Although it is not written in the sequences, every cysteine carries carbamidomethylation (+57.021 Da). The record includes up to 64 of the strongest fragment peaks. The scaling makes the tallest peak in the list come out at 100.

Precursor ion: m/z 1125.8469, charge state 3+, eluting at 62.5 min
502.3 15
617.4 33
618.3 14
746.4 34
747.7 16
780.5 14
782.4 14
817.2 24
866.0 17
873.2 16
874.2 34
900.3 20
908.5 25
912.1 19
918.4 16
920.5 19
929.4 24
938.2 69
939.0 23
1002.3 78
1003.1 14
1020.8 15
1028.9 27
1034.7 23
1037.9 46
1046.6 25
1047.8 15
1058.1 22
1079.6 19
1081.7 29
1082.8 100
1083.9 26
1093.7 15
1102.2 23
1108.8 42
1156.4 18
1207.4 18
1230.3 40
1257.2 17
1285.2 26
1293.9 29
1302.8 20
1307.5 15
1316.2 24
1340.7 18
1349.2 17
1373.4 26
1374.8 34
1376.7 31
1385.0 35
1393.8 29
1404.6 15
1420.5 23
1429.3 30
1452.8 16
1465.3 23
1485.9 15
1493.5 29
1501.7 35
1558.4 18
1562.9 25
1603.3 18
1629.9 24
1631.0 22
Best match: VYEQAAQQQQQAQGANAGQNNDSTVEDAEFK[Label:13C(6)15N(2)]
How sure: highly likely
Other contenders: -
Mods: a heavy SILAC label on K31
Chemical formula: C132[13C]6H211N41[15N]2O56
Precursor mass error: +1.8 ppm
Share of listed intensity explained: 32%
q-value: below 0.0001
Source protein: Chaperone protein DnaK (dnaK, A6QHC3)
Location: 572-602
Precursor neutral mass: 3374.519 Da
Order not shown by the fragments: V1-Q7, G14-A15, A17-Q19, N20-V25, A28-K31
Annotation:
y4	502.3
y5	617.4
y5 13C	618.3
y6	746.4
y15++	817.2
y16++	874.2
b8	918.4
y18++	938.2
y19++	1002.3
y20++	1037.9
b9	1046.6
b24-H2O++	1257.2
y24++	1293.9
y12	1376.7
b13	1501.7
b15 or y30-H2O++	1629.9

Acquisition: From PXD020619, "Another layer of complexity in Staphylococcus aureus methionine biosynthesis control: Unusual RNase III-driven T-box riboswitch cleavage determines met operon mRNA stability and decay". The specimen is from Staphylococcus aureus subsp. aureus str. Newman. The proteins were cleaved with trypsin. Fragmentation was done with CID. Fragment tolerance: 0.5 m/z.